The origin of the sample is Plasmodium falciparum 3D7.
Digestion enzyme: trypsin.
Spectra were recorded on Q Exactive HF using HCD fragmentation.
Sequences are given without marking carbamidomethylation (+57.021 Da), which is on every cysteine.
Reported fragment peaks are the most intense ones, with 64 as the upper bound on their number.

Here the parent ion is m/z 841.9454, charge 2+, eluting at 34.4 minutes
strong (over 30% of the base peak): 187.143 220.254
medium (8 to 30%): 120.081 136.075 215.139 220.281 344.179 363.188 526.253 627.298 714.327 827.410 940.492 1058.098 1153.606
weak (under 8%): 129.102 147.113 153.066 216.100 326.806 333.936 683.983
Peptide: TIESVNVIISTYTDK
Probability: 99%
Next best: nothing close
Mass error: -0.7 ppm | Intensity explained: 59% | Backbone bonds with an ion: 10 of 14 | Species: Plasmodium falciparum | Measured neutral mass: 1681.876 Da | Residues whose order the peaks leave open: T1-I2, S4-V5, N6-V7, T13-D14
Peak assignments:
y1+: 147.113
y3+: 363.188
y4+: 526.253
y5+: 627.298
y6+: 714.327
y7+: 827.410
y8+: 940.492
y10+: 1153.606
b2+: 215.139
b3+: 344.179
y1-H2O+: 129.102
a2+: 187.143
immonium Y: 136.075